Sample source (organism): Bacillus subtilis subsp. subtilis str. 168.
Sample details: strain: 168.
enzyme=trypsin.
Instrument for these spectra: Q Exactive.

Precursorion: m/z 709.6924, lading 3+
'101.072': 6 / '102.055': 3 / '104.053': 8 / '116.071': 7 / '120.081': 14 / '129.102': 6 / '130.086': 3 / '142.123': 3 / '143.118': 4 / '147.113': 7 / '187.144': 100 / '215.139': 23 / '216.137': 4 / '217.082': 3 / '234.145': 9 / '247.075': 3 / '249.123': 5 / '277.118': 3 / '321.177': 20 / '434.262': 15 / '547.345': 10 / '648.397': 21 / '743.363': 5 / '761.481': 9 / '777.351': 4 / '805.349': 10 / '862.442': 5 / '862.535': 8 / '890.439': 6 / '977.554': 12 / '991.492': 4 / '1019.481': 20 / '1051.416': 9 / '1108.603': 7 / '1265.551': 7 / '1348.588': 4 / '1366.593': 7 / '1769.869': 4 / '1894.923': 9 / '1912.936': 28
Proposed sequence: TLE[+14.0157]DRNFEMDTLTLLSSK - possible or TLEDR[+14.0157]NFEMDTLTLLSSK - unlikely or TLED[+14.0157]RNFEMDTLTLLSSK - unlikely
The peaks do not settle the modification site.
Source protein: Aspartate-semialdehyde dehydrogenase (asd, Q04797)
Location: 23-40
Fragment matches under the best match:
147.113	y1
234.145	y2
321.177	y3
434.262	y4
547.345	y5
648.397	y6
761.481	y7
977.554	y9
1108.603	y10
1769.869	y15
1912.936	y16
215.139	b2
743.363	b6
890.439	b7
1019.481	b8
1265.551	b10
1366.593	b11
129.102	y1-H2O
130.086	y1-NH3
216.137	y2-H2O
1894.923	y16-H2O
1348.588	b11-H2O
187.144	a2
862.442	a7
991.492	a8
217.082	DT internal
247.075	MD internal
249.123	FE-CO internal
277.118	FE internal
102.055	imm E
104.053	imm M
120.081	imm F